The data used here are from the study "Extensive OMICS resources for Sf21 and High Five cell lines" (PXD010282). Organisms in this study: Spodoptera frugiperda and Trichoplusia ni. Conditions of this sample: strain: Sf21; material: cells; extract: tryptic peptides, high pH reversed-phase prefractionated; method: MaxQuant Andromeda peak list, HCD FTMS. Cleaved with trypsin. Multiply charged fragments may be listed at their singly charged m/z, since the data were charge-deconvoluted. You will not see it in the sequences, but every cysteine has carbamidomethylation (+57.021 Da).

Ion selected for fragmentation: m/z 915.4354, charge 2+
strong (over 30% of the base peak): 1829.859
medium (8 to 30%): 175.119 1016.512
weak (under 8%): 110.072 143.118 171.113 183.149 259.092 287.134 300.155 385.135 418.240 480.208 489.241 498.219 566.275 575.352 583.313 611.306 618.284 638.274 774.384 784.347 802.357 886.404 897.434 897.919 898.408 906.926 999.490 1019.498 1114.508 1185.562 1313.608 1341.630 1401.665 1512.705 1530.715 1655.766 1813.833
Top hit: GIEEAQADLERENAER [probable, 85%]; GIEEAQADIERENAER [unlikely, 15%]
The I/L forms fit the peaks equally well.
Modifications: none | Theoretical neutral mass: 1828.8551 Da | Precursor error: +0.6 ppm | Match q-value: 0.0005 | Precursor neutral mass: 1828.856 Da | Stretches of unproven order: G1-I2, A5-A7, L9-E10, N13-E15
Annotation, assuming the first: 143.118 (a2), 171.113 (b2), 175.119 (y1), 287.134 (y2-NH3), 300.155 (b3), 489.241 (y4), 566.275 (y9^2), 618.284 (y5), 774.384 (y6), 886.404 (y7-NH3), 906.926 (prec-NH3^2), 999.490 (y8-NH3), 1016.512 (y8), 1114.508 (y9-NH3), 1313.608 (y11-NH3), 1341.630 (b12), 1401.665 (y12), 1512.705 (y13-H2O), 1530.715 (y13), 1829.859 (prec)